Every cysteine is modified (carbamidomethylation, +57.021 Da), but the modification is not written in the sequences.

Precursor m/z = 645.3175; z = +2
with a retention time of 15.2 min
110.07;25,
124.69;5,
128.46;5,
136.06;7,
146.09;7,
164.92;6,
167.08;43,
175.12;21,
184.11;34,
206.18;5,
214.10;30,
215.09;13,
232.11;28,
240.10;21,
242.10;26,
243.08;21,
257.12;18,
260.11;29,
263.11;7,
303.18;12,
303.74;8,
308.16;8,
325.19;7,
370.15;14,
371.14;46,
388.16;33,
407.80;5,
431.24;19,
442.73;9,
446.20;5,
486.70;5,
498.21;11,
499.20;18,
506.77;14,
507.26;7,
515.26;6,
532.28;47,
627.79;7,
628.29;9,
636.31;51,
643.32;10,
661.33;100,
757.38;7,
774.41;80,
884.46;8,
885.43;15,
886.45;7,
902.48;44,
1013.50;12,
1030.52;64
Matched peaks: y1 +R (175.12); y2 +Q (303.18); y3 +Q (431.24); y4 +T (532.28); y5 +E (661.33); y6 +I (774.41); y7 +Q (902.48); y8 +Q (1030.52); b2 +QM (260.11); b3 +Q (388.16); y4-NH3 (515.26); y5-H2O (643.32); y6-NH3 (757.38); y7-H2O (884.46); y7-H2O++ (442.73); y8-NH3 (1013.50); y8-H2O++ (506.77); b2-H2O (242.10); b2-NH3 (243.08); b3-H2O (370.15); b3-NH3 (371.14); b4-H2O (498.21); b4-NH3 (499.20); a2 (232.11); prec-H2O++ (636.31); QQ internal (257.12)
Call: QMQQIETQQR
Probability: 0.99
Alternative assignments: none in contention
PTMs: none
Chemical formula: C51H88N18O19S
Precursor error: +0.8 ppm
Intensity explained: 72%
Bonds covered: 8 of 9
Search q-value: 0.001
Protein match: Structural maintenance of chromosomes protein 3 (SMC3, Q9UQE7)

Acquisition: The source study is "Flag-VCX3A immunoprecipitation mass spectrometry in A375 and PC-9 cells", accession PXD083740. The biological source of the sample is Homo sapiens. The study identifies proteins associated with VCX3A in the nuclei of A375 melanoma and PC-9 lung adenocarcinoma cells. Cells carrying a doxycycline-inducible 3xFlag-VCX3A construct were grown with or without doxycycline, and the uninduced samples served as matched anti-Flag immunoprecipitation controls. Sample conditions: material: nuclear extract; genotype: doxycycline-inducible 3xFlag-VCX3A; extract: anti-Flag immunoprecipitate. Digestion enzyme: trypsin. Tandem mass spectra were obtained on Q Exactive HF by means of HCD fragmentation.